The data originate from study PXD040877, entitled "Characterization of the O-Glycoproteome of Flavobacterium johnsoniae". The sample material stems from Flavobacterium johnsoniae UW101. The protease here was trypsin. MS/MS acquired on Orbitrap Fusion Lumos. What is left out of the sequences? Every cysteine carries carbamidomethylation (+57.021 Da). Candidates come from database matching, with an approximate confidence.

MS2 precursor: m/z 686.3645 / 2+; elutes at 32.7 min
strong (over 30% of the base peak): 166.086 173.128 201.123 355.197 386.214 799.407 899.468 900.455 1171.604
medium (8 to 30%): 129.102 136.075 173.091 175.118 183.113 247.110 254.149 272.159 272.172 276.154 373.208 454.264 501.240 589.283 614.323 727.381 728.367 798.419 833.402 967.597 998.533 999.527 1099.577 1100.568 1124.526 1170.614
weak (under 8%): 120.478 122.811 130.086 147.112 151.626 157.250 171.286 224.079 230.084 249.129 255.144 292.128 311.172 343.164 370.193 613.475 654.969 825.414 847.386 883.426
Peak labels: 173.091: internal AT | 173.128: a2 | 175.118: y1 | 183.113: b2-H2O | 201.123: b2 | 254.149: b3-H2O | 255.144: y2-NH3 | 272.159: b3 | 272.172: y2 | 355.197: b4-H2O | 373.208: b4 | 386.214: y3 | 454.264: b5-H2O | 501.240: y4 | 614.323: y5 | 728.367: y6 | 799.407: y7 | 883.426: y8-NH3 | 900.455: y8 | 999.527: y9 | 1100.568: b11 | 1171.604: y11
Peptide: SIATVTANLN[Deamidated]NPR, 0.95; or SIATVTANLNN[Deamidated]PR, 0.05
The doubt is over which residue is modified.
Modifications: deamidation on N10; Molecular formula: C57H98N18O21; Calculated mass: 1370.7154 Da; Mass error: -0.7 ppm; Matched intensity: 67%; Backbone bonds with an ion: 11 of 12; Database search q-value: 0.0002; Taxon: Flavobacterium johnsoniae; Measured neutral mass: 1370.714 Da; Order not fixed by the main ion series: S1-I2